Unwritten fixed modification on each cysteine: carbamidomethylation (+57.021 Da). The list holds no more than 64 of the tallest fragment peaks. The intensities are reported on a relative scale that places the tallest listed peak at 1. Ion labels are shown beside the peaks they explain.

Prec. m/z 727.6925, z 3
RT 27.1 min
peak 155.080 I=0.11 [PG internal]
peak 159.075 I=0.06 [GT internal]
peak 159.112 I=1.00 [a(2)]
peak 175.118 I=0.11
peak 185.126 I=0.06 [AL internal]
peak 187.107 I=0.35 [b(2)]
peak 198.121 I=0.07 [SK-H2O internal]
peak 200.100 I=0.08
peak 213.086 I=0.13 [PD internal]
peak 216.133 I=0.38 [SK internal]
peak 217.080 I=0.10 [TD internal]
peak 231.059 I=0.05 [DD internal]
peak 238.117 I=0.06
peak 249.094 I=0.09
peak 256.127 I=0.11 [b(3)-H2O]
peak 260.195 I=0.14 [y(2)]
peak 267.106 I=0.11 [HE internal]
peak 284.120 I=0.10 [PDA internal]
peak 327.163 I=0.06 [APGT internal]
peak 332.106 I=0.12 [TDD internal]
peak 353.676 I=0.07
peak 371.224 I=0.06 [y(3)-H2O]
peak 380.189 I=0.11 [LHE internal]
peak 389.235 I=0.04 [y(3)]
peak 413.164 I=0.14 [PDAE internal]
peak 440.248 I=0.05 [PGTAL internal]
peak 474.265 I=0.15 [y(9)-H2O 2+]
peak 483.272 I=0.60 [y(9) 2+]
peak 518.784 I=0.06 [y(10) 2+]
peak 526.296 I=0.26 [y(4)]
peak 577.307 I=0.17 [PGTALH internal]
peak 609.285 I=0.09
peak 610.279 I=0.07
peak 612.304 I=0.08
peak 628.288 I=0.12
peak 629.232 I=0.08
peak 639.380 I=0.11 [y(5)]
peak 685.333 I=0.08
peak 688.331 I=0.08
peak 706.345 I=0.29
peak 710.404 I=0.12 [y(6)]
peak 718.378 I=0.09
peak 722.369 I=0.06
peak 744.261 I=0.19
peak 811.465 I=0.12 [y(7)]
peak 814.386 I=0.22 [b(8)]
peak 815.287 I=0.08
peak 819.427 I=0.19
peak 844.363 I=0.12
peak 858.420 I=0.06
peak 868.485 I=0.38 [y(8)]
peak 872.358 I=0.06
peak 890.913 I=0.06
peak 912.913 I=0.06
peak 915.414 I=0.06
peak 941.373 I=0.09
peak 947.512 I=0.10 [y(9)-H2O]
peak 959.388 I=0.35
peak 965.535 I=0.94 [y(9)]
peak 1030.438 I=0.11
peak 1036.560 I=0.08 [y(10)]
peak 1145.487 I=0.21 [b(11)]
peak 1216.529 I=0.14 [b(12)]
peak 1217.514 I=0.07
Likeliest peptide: SVSKPDAETDDAPGTALHEIK (99%)
Modifications: none
Elemental formula: C92H149N25O36
Calculated mass: 2180.0597 Da
Matched intensity: 70%
Cleavages seen: 11 of 20

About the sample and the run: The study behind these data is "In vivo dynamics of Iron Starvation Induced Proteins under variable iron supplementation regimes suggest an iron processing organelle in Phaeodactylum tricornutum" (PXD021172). This sample is of Phaeodactylum tricornutum origin. Recorded for this sample: material: cells. The sample was digested using trypsin. These spectra were measured on Q Exactive Plus.